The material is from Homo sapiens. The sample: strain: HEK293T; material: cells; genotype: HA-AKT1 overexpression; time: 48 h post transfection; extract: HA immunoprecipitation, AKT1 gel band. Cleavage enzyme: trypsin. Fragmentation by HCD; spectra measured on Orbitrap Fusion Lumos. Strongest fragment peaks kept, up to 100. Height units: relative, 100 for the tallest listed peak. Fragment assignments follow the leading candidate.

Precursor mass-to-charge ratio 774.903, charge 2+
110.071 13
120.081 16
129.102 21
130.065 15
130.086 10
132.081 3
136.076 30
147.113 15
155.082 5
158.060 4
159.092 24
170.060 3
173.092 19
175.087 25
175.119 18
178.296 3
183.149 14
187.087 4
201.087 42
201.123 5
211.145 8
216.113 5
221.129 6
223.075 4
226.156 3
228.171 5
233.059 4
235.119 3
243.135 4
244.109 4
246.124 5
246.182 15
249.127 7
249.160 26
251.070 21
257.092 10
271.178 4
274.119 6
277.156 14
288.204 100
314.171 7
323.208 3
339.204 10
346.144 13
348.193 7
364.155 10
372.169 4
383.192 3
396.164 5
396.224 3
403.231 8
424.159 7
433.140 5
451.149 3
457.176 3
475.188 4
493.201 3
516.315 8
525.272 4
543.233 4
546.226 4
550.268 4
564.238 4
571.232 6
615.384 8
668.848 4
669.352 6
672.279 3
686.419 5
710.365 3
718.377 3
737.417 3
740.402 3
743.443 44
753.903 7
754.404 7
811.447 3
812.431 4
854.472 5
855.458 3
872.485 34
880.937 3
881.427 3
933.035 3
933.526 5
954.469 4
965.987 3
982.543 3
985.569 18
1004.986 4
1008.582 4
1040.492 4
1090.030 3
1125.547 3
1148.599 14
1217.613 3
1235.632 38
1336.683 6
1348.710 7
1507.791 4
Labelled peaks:
- y1, 175.119
- y2, 288.204
- y3, 403.231
- y4, 516.315
- y5, 615.384
- y6, 686.419
- y7, 743.443
- y8, 872.485
- y9, 985.569
- y10, 1148.599
- y11, 1235.632
- y12, 1348.710
- b2, 201.087
- b3, 314.171
- b5, 564.238
- y2-NH3, 271.178
- y8-H2O, 854.472
- y8-NH3, 855.458
- y11-H2O, 1217.613
- b4-H2O, 383.192
- b5-H2O, 546.226
- a2, 173.092
- IS internal, 201.123
- SM[Dioxidation]-CO internal, 223.075
- SM[Dioxidation]-H2O internal, 233.059
- EI internal, 243.135
- SM[Dioxidation] internal, 251.070
- ISM[Dioxidation]-H2O internal, 346.144
- ISM[Dioxidation] internal, 364.155
- EISM[Dioxidation] internal, 493.201
Assignment: AEISM[Dioxidation]LEGAVLDIR [good, 90%]
Modified residues: dioxidation on M5 | Elemental formula: C65H113N17O24S | Monoisotopic mass: 1547.7865 Da | Matched intensity: 48% | Bonds covered: 12 of 13 | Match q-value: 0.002 | Residues the ladder does not order: A1-E2